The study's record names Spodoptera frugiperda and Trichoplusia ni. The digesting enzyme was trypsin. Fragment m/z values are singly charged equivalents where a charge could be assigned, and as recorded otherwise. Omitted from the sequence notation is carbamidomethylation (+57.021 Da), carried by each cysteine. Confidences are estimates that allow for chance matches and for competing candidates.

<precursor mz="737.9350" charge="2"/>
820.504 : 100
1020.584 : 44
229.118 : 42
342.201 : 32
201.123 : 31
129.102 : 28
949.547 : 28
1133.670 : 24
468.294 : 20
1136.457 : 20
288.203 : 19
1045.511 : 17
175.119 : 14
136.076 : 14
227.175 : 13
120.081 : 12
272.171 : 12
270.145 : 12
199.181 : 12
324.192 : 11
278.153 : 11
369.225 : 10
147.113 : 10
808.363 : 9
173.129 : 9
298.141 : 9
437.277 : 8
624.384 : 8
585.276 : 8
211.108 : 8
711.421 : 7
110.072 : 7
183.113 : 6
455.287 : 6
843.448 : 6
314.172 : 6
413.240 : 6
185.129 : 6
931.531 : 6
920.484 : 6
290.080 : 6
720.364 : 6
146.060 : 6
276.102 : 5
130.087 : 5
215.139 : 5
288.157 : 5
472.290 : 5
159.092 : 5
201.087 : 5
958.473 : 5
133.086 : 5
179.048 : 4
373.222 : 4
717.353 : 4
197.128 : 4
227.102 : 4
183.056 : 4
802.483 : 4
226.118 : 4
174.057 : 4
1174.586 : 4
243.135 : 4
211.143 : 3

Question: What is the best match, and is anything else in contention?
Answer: EVILAEPVGVPVPR, probability 0.99

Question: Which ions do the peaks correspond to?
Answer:
175.119 y1
185.129 LA internal
197.128 PV internal
199.181 IL-CO internal
201.087 AE internal
201.123 a2
211.108 b2-H2O
227.102 EP internal
227.175 IL internal
229.118 b2
272.171 y2
298.141 AEP internal
314.172 LAE internal
324.192 b3-H2O
342.201 b3
437.277 b4-H2O
455.287 b4
468.294 y4
624.384 y6
820.504 y8
931.531 y9-H2O
949.547 y9
1020.584 y10
1133.670 y11

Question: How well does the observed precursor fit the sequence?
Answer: A theoretical m/z of 737.9350 puts the error at 0.0 ppm.